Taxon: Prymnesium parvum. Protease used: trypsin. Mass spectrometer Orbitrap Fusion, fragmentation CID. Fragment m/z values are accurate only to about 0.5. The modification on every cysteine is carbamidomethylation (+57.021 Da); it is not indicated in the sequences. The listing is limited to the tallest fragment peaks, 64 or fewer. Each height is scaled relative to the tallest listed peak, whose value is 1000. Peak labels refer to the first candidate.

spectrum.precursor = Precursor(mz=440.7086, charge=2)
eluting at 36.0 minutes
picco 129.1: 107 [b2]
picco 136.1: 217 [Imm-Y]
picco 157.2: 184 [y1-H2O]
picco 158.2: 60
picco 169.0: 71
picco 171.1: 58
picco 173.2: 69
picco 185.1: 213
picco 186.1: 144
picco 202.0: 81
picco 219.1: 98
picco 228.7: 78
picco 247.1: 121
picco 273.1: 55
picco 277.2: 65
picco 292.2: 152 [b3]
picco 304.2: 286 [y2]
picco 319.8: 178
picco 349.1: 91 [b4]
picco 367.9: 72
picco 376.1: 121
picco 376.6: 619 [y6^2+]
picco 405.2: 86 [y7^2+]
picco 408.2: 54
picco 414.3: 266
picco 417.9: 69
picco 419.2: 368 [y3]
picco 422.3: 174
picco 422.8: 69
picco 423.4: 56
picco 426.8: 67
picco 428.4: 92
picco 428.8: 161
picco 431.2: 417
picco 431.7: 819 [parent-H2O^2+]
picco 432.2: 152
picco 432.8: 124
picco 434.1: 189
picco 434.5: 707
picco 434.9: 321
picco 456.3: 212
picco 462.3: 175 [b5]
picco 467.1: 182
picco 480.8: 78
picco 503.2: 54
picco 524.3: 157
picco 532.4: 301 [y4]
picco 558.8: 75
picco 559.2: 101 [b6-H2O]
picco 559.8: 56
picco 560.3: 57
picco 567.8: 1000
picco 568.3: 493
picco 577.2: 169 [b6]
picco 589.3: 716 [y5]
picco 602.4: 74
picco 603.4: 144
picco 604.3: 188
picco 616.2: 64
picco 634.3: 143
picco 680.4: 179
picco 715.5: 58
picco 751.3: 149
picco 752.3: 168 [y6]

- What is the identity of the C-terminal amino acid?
  Arginine, R.

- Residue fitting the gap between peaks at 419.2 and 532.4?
  The gap equals 113.2 and corresponds to leucine or isoleucine (L/I), which has a residue mass of 113.1.

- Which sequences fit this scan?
  AGYGLDER [99%]

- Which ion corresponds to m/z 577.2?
  At m/z 577.2: b6, corresponding to the first 6 residues (AGYGLD), charge 1+.

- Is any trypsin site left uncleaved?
  No, none.

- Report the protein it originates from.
  RRM domain-containing protein (AB1Y20_007863, A0AB34IT88), residues 556 to 563.